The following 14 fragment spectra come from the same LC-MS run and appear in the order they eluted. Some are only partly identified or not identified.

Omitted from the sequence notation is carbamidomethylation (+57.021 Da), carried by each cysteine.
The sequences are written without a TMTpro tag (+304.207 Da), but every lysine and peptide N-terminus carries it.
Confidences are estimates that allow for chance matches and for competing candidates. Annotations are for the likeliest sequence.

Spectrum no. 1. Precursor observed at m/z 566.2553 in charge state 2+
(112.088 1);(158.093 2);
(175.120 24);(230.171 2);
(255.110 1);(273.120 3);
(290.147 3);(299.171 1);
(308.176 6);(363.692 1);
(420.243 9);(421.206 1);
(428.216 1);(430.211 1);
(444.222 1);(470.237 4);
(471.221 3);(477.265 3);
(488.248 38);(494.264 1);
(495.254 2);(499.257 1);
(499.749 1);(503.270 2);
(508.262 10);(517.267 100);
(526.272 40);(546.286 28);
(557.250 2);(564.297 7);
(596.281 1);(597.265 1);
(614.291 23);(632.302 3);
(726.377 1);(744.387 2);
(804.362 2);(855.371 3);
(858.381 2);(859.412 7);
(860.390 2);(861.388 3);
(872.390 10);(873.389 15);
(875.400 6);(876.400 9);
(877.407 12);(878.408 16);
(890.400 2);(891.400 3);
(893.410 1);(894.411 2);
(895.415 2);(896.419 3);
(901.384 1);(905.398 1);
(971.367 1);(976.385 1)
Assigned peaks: 175.120 y1+ | 290.147 y2+ | 488.248 y4+ | 420.243 b1+ | 477.265 b2+ | 158.093 y1-NH3+ | 273.120 y2-NH3+ | 470.237 y4-H2O+ | 471.221 y4-NH3+ | 614.291 y6-H3PO4+ | 546.286 b3-H3PO4+ | 744.387 b5-H3PO4+ | 859.412 b6-H3PO4+ | 517.267 prec-H3PO4++ | 557.250 prec-H2O++ | 112.088 imm(R-NH3)
Match: DGS(ph)PTDR, 0.99

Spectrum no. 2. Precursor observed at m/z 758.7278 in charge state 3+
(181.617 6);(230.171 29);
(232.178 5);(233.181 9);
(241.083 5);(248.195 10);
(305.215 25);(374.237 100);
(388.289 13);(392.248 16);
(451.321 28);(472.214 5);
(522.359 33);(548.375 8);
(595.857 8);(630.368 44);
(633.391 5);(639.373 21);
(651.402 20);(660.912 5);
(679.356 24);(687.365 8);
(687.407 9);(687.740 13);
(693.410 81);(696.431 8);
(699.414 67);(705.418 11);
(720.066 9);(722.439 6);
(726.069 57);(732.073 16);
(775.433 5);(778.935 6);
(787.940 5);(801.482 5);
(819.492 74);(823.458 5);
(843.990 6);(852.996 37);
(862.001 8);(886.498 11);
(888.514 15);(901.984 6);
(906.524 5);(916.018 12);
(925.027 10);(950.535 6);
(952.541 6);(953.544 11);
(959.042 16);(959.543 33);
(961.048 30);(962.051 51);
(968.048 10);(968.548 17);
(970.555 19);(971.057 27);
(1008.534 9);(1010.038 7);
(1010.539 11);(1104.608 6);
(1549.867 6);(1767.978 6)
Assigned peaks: 451.321 y1+ | 522.359 y2+ | 651.402 y3+ | 722.439 y4+ | 819.492 y5+ | 901.984 y11++ | 472.214 b1+ | 633.391 y3-H2O+ | 705.418 y4-NH3+ | 801.482 y5-H2O+ | 888.514 y6-H3PO4+ | 660.912 y7-H3PO4++ | 696.431 y8-H3PO4++ | 852.996 y11-H3PO4++ | 687.365 b4-H3PO4+ | 595.857 b6-H3PO4++ | 679.356 b7-H3PO4++ | 726.069 prec-H3PO4+++ | 305.215 cleaved tag
Match: S(ph)PSEAKS(ph)PAEAK, 0.99

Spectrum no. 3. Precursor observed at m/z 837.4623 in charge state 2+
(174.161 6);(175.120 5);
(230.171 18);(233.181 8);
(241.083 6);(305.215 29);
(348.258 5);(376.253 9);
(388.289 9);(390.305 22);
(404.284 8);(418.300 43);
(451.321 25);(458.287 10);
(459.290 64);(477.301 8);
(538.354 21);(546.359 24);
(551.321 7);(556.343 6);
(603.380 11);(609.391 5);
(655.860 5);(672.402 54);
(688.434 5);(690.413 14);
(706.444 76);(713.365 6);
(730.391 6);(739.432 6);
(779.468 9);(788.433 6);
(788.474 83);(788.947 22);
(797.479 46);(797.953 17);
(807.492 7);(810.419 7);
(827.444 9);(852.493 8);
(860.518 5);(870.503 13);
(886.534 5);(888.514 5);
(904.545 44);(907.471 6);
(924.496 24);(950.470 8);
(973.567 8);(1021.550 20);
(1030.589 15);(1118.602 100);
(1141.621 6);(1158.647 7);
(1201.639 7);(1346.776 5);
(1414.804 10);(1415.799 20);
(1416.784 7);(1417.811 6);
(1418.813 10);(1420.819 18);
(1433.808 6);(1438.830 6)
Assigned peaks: 451.321 y1+ | 538.354 y2+ | 609.391 y3+ | 706.444 y4+ | 807.492 y5+ | 904.545 y6+ | 418.300 b1+ | 546.359 b2+ | 603.380 b3+ | 688.434 y4-H2O+ | 886.534 y6-H2O+ | 973.567 y7-H3PO4+ | 1030.589 y8-H3PO4+ | 1158.647 y9-H3PO4+ | 672.402 b4-H3PO4+ | 870.503 b6-H3PO4+ | 950.470 b6-H2O+ | 390.305 a1+ | 788.474 prec-H3PO4++ | 305.215 cleaved tag
Match: IQGS(ph)PTPASK, 0.99

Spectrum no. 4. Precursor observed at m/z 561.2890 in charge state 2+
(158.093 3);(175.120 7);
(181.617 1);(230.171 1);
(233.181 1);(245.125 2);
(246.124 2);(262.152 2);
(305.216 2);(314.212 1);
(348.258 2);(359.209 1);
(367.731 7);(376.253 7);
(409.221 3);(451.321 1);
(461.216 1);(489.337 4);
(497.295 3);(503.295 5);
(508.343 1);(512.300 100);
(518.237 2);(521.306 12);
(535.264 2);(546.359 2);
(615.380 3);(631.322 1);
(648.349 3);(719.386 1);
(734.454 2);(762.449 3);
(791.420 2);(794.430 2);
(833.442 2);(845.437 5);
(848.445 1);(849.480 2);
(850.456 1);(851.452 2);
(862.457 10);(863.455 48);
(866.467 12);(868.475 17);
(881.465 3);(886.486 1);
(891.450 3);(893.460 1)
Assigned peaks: 175.120 y1+ | 262.152 y2+ | 409.221 y3+ | 376.253 b1+ | 489.337 b2+ | 546.359 b3+ | 158.093 y1-NH3+ | 245.125 y2-NH3+ | 535.264 y5-H3PO4+ | 648.349 y6-H3PO4+ | 615.380 b4-H3PO4+ | 762.449 b5-H3PO4+ | 849.480 b6-H3PO4+ | 348.258 a1+ | 512.300 prec-H3PO4++ | 305.216 cleaved tag
Match: ALGS(ph)FSR, 0.98

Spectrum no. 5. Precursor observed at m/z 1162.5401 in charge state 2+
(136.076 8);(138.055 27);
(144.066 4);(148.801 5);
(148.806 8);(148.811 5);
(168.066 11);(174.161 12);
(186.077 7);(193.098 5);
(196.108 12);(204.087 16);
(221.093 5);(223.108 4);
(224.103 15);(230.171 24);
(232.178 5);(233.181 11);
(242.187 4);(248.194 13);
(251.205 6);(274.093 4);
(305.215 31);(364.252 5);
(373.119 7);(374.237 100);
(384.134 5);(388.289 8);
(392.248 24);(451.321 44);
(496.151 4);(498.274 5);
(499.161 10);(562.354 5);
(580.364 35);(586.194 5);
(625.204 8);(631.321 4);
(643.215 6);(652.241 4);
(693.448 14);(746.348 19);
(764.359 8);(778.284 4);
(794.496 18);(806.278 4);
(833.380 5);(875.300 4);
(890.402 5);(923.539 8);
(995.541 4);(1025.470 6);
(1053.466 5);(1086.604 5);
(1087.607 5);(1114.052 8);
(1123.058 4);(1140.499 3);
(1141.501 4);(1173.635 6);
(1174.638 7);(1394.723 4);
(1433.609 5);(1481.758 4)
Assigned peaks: 451.321 y1+ | 580.364 y2+ | 693.448 y3+ | 794.496 y4+ | 923.539 y5+ | 1086.604 y6+ | 1173.635 y7+ | 392.248 b1+ | 764.359 b4+ | 562.354 y2-H2O+ | 631.321 b3-H2O+ | 746.348 b4-H2O+ | 833.380 b5-H3PO4+ | 890.402 b6-H3PO4+ | 1053.466 b7-H3PO4+ | 1140.499 b8-H3PO4+ | 364.252 a1+ | 373.119 PCD internal | 136.076 imm(Y) | 305.215 cleaved tag | 1087.607 y6+ isotope | 1141.501 b8-H3PO4+ isotope | 1174.638 y7+ isotope
Match: SPCDS(ph)GYSYETIEK, 0.50 / S(ph)PCDSGYSYETIEK, 0.50

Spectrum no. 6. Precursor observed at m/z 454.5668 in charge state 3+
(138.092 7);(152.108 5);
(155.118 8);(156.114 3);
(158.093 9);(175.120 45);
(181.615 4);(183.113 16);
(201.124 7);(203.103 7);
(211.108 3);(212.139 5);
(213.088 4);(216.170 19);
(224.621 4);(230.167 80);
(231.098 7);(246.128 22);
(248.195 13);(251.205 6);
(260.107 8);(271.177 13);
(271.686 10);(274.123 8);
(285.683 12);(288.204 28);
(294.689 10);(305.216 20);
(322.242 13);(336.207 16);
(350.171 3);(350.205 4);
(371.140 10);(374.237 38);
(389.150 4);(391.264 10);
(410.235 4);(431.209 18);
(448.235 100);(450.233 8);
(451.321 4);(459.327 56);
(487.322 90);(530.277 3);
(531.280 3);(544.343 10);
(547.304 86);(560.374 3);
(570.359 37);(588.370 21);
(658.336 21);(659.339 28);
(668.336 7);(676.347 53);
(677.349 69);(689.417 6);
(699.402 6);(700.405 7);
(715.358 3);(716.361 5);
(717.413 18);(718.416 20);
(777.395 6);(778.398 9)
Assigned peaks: 175.120 y1+ | 288.204 y2+ | 448.235 y3+ | 224.621 y3++ | 547.304 y4+ | 676.347 y5+ | 777.395 y6+ | 158.093 y1-NH3+ | 271.177 y2-NH3+ | 431.209 y3-NH3+ | 530.277 y4-NH3+ | 658.336 y5-H2O+ | 487.322 b2-H3PO4+ | 588.370 b3-H3PO4+ | 668.336 b3-H2O+ | 717.413 b4-H3PO4+ | 203.103 TE-CO internal | 213.088 TE-H2O internal | 231.098 TE internal | 246.128 CL-CO internal | 260.107 VC internal | 274.123 CL internal | 371.140 EVC-H2O internal | 389.150 EVC internal | 305.216 cleaved tag
Match: S(ph)LTEVCLR, 0.99

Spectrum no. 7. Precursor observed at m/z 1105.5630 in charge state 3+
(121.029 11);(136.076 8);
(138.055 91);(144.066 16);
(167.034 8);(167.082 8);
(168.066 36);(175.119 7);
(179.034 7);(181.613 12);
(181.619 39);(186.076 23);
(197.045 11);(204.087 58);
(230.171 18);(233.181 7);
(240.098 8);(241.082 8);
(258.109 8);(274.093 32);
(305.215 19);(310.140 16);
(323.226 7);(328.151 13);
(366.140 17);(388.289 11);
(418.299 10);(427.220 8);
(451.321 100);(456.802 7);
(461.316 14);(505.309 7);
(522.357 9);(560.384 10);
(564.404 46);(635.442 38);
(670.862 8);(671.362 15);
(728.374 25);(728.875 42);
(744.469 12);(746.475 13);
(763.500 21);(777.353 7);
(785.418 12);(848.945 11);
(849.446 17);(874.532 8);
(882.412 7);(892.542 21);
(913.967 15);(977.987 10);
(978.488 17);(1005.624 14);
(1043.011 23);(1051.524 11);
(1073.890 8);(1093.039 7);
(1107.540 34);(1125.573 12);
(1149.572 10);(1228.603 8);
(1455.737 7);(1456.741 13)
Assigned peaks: 451.321 y1+ | 564.404 y2+ | 635.442 y3+ | 763.500 y4+ | 892.542 y5+ | 1005.624 y6+ | 461.316 b1+ | 560.384 b2+ | 744.469 b4+ | 746.475 y4-NH3+ | 874.532 y5-H2O+ | 505.309 b7-H3PO4++ | 670.862 b10-H3PO4++ | 1455.737 b11-H3PO4+ | 728.374 b11-H3PO4++ | 848.945 b13-H3PO4++ | 977.987 b15-H3PO4++ | 305.215 cleaved tag | 728.875 b11-H3PO4++ isotope | 849.446 b13-H3PO4++ isotope | 978.488 b15-H3PO4++ isotope
Match: RVPSPVS(ph)SEDDLQEEEQLEQAIK, 0.85 / RVPS(ph)PVSSEDDLQEEEQLEQAIK, 0.05 / RVPSPVSS(ph)EDDLQEEEQLEQAIK, 0.05

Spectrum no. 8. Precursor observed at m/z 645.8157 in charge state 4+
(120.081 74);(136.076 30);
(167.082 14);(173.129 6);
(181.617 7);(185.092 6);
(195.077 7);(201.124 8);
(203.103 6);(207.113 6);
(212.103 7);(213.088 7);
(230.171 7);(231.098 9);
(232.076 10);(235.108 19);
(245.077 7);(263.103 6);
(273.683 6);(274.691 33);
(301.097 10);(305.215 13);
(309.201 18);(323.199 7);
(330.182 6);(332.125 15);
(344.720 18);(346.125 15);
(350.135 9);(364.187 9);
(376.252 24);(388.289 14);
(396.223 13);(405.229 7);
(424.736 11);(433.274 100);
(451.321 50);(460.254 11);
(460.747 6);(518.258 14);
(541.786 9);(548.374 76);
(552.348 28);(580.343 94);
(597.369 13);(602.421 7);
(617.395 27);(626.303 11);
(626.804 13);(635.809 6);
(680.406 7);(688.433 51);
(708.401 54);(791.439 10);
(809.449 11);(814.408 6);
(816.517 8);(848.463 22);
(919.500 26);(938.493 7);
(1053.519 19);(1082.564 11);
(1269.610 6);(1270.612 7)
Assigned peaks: 451.321 y1+ | 548.374 y2+ | 274.691 y2++ | 376.252 b1+ | 433.274 b2+ | 580.343 b3+ | 708.401 b4+ | 809.449 b5+ | 938.493 b6+ | 1053.519 b7+ | 617.395 y3-H3PO4+ | 309.201 y3-H3PO4++ | 688.433 y4-H3PO4+ | 344.720 y4-H3PO4++ | 848.463 y5-H3PO4+ | 424.736 y5-H3PO4++ | 919.500 y6-H3PO4+ | 460.254 y6-H3PO4++ | 1082.564 y7-H3PO4+ | 541.786 y7-H3PO4++ | 791.439 b5-H2O+ | 1269.610 b9-H2O+ | 552.348 a3+ | 680.406 a4+ | 173.129 SL-CO internal | 201.124 SL internal | 203.103 TE-CO internal | 207.113 FS-CO internal | 213.088 TE-H2O internal | 231.098 TE internal | 232.076 AC internal | 235.108 FS internal | 245.077 ED internal | 263.103 DF internal | 332.125 DFS-H2O internal | 346.125 TED internal | 350.135 DFS internal | 364.187 SLY internal | 120.081 imm(F) | 136.076 imm(Y) | 305.215 cleaved tag | 1270.612 b9-H2O+ isotope
Match: AGFQTEDFSLYACAS(ph)PK, 0.99

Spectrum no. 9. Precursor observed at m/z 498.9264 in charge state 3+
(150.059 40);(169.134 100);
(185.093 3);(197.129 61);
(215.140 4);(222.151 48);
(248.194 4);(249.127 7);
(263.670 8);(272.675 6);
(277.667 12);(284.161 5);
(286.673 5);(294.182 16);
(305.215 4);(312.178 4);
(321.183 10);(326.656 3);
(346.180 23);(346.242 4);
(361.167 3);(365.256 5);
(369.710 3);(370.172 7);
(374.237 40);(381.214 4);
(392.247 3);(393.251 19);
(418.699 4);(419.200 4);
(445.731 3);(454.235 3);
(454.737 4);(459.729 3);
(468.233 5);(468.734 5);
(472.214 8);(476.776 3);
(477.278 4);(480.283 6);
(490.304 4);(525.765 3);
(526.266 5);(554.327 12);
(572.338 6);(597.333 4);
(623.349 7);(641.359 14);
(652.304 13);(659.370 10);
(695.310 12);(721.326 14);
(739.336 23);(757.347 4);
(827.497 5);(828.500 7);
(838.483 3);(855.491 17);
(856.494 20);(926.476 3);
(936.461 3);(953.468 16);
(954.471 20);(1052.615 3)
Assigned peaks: 150.059 y1+ | 249.127 y2+ | 346.180 y3+ | 472.214 b1+ | 757.347 b4+ | 953.468 b6+ | 572.338 b3-H3PO4+ | 652.304 b3-H2O+ | 659.370 b4-H3PO4+ | 739.336 b4-H2O+ | 855.491 b6-H3PO4+ | 284.161 SPV internal | 294.182 PVP internal | 381.214 SPVP internal | 393.251 PVPV internal | 490.304 PVPVP internal | 305.215 cleaved tag
Match: S(ph)PTSPVPVPVM, 0.99

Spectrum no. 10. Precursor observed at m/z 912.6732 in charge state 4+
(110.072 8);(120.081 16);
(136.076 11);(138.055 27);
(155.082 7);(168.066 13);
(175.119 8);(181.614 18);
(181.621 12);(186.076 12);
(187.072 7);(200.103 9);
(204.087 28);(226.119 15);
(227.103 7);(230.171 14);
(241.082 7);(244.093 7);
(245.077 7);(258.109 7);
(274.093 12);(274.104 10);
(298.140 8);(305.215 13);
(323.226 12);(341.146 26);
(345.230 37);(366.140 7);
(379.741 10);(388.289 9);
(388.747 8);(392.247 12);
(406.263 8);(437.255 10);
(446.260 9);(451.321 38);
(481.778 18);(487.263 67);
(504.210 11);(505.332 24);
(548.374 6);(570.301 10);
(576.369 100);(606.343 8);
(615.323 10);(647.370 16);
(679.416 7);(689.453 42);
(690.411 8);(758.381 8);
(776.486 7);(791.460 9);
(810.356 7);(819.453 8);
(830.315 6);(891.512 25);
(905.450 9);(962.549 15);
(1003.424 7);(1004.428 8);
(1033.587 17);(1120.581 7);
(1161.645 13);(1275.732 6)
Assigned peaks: 175.119 y1+ | 487.263 y5+ | 1003.424 y9+ | 406.263 b1+ | 505.332 b2+ | 576.369 b3+ | 689.453 b4+ | 776.486 b5+ | 891.512 b6+ | 962.549 b7+ | 1033.587 b8+ | 1161.645 b9+ | 570.301 y6-H3PO4+ | 758.381 y8-H3PO4+ | 905.450 y9-H3PO4+ | 548.374 a3+ | 155.082 PG internal | 187.072 DA internal | 200.103 AQ internal | 226.119 PQ internal | 244.093 QD internal | 258.109 DAA internal | 274.104 SDA internal | 341.146 PQD internal | 504.210 PQDY internal | 120.081 imm(F) | 136.076 imm(Y) | 305.215 cleaved tag | 1004.428 y9+ isotope
Match: TVAISDAAQLPQDYCTT(ph)PGGTLFSTT(ph)PGGTR, 0.45 / TVAISDAAQLPQDYCTTPGGT(ph)LFSTT(ph)PGGTR, 0.15 / TVAISDAAQLPQDY(ph)CTTPGGTLFSTT(ph)PGGTR, 0.10 / TVAISDAAQLPQDYCT(ph)TPGGTLFSTT(ph)PGGTR, 0.10 / none of these, 0.20

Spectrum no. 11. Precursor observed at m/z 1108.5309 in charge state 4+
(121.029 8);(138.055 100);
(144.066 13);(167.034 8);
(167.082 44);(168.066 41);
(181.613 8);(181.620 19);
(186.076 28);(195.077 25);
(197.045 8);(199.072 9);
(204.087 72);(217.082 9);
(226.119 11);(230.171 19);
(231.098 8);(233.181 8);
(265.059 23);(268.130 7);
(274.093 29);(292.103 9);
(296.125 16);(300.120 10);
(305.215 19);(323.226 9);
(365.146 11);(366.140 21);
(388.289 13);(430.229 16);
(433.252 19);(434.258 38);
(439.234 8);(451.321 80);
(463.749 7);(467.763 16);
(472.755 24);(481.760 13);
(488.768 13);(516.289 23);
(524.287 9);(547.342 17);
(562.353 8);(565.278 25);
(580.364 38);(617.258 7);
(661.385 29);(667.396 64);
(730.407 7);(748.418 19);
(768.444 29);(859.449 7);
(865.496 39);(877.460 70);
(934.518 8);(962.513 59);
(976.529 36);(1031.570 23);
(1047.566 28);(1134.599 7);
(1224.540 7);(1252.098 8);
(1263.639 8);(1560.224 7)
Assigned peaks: 451.321 y1+ | 580.364 y2+ | 667.396 y3+ | 768.444 y4+ | 865.496 y5+ | 433.252 y5++ | 565.278 y7++ | 434.258 b1+ | 547.342 b2+ | 661.385 b3+ | 748.418 b4+ | 877.460 b5+ | 976.529 b6+ | 1047.566 b7+ | 1134.599 b8+ | 1263.639 b9+ | 562.353 y2-H2O+ | 934.518 y6-H3PO4+ | 467.763 y6-H3PO4++ | 1031.570 y7-H3PO4+ | 516.289 y7-H3PO4++ | 730.407 b4-H2O+ | 859.449 b5-H2O+ | 199.072 SE-H2O internal | 217.082 SE internal | 226.119 PQ internal | 231.098 ET internal | 265.059 PS(ph) internal | 617.258 PQFED internal | 305.215 cleaved tag
Match: ELNSEVASETESTVDSEFSRPQFEDLAPS(ph)PTSEK, 0.90

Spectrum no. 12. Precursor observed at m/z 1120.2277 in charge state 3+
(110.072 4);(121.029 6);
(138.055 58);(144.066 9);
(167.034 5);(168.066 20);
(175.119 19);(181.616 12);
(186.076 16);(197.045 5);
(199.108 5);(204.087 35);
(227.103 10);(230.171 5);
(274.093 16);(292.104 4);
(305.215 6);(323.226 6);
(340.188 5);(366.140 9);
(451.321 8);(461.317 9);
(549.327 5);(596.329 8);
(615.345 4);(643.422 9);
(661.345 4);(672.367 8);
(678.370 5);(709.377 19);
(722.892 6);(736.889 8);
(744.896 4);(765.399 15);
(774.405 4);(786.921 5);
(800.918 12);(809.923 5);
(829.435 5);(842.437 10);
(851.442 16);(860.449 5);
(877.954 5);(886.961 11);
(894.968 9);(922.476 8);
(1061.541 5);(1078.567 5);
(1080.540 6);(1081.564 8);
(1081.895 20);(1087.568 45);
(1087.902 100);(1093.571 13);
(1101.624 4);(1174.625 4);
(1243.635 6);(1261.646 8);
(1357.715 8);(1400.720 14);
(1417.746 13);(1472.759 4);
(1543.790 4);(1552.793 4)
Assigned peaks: 175.119 y1+ | 549.327 y4+ | 678.370 y5+ | 1078.567 y9+ | 596.329 y10++ | 1417.746 y12+ | 709.377 y12++ | 744.896 y13++ | 894.968 y17++ | 1080.540 y21++ | 461.317 b1+ | 661.345 y5-NH3+ | 1061.541 y9-NH3+ | 1174.625 y10-NH3+ | 1400.720 y12-NH3+ | 643.422 b3-H3PO4+ | 1101.624 b7-H3PO4+ | 615.345 b9-H3PO4++ | 672.367 b10-H3PO4++ | 1472.759 b11-H3PO4+ | 736.889 b11-H3PO4++ | 765.399 b12-H3PO4++ | 800.918 b13-H3PO4++ | 851.442 b14-H3PO4++ | 886.961 b15-H3PO4++ | 922.476 b16-H3PO4++ | 1543.790 b27-H3PO4++ | 1087.568 prec-H3PO4+++ | 340.188 PEL internal | 305.215 cleaved tag | 1087.902 prec-H3PO4+++ isotope
Match: RLS(ph)LESEGANEGATAAPELSALEEAFRR, 0.75 / RLSLES(ph)EGANEGATAAPELSALEEAFRR, 0.25

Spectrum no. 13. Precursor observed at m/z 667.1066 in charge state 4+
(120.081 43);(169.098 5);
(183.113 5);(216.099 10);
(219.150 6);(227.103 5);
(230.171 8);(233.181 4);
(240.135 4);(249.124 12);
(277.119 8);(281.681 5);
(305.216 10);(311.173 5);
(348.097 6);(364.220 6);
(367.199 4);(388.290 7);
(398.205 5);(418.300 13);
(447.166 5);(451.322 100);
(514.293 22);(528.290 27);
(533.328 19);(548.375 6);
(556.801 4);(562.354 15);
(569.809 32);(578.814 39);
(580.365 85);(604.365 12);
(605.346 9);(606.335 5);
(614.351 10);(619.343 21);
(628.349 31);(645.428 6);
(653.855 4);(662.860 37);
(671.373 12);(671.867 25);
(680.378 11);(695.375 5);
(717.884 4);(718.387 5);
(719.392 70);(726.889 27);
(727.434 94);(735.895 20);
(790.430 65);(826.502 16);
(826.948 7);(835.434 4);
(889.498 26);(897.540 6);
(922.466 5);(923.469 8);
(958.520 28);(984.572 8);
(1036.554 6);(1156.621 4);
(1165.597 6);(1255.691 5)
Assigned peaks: 451.322 y1+ | 580.365 y2+ | 727.434 y3+ | 364.220 y3++ | 826.502 y4+ | 897.540 y5+ | 984.572 y6+ | 418.300 b1+ | 533.328 b2+ | 604.365 b3+ | 719.392 b4+ | 790.430 b5+ | 889.498 b6+ | 562.354 y2-H2O+ | 281.681 y2-H2O++ | 958.520 b7-H3PO4+ | 1156.621 b9-H3PO4+ | 1255.691 b10-H3PO4+ | 216.099 SQ internal | 249.124 FE-CO internal | 277.119 FE internal | 120.081 imm(F) | 305.216 cleaved tag
Match: LDADAVS(ph)PTVSQLSAVFEK, 0.99

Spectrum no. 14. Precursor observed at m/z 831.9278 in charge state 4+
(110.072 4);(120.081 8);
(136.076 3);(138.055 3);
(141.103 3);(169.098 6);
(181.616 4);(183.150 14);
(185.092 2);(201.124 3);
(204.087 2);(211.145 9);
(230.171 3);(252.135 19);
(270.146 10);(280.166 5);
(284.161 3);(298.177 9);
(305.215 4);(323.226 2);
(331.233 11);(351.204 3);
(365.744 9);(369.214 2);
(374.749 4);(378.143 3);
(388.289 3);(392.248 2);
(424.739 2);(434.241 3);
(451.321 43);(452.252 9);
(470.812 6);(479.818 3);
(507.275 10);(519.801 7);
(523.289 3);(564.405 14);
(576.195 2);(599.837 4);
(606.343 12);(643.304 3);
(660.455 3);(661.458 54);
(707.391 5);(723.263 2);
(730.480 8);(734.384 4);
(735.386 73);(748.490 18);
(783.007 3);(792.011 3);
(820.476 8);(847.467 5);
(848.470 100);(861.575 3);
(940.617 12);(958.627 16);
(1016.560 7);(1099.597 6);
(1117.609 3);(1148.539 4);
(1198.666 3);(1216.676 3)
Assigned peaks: 451.321 y1+ | 564.405 y2+ | 661.458 y3+ | 331.233 y3++ | 748.490 y4+ | 374.749 y4++ | 861.575 y5+ | 958.627 y6+ | 479.818 y6++ | 392.248 b1+ | 507.275 b2+ | 606.343 b3+ | 735.386 b4+ | 848.470 b5+ | 1016.560 b7+ | 1117.609 b8+ | 1216.676 b9+ | 730.480 y4-H2O+ | 365.744 y4-H2O++ | 940.617 y6-H2O+ | 470.812 y6-H2O++ | 1099.597 b8-H2O+ | 1198.666 b9-H2O+ | 707.391 a4+ | 820.476 a5+ | 141.103 PA-CO internal | 169.098 PA internal | 183.150 IP-CO internal | 185.092 SP internal | 201.124 TV internal | 211.145 IP internal | 252.135 PAT-H2O internal | 270.146 PAT internal | 280.166 PLS-H2O internal | 298.177 PLS internal | 369.214 PATV internal | 120.081 imm(F) | 305.215 cleaved tag
Match: SDVEIPATVTAFSFEDDS(ph)APLSPLK, 0.40 / SDVEIPATVTAFS(ph)FEDDSAPLSPLK, 0.35 / SDVEIPATVT(ph)AFSFEDDSAPLSPLK, 0.20

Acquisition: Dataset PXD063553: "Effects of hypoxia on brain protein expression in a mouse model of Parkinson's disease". Source organism: Mus musculus. The sample: strain: C57BL/6J; material: substantia nigra; extract: phosphopeptide enrichment (Fe-NTA); method: TMTpro multiplex, Orbitrap LC-MS/MS; mixed conditions: alpha-synuclein monomer or preformed fibril injection, normoxia (21% oxygen) or hypoxia (11% oxygen). The peptides come from proteins digested with trypsin. Fragmentation technique: HCD.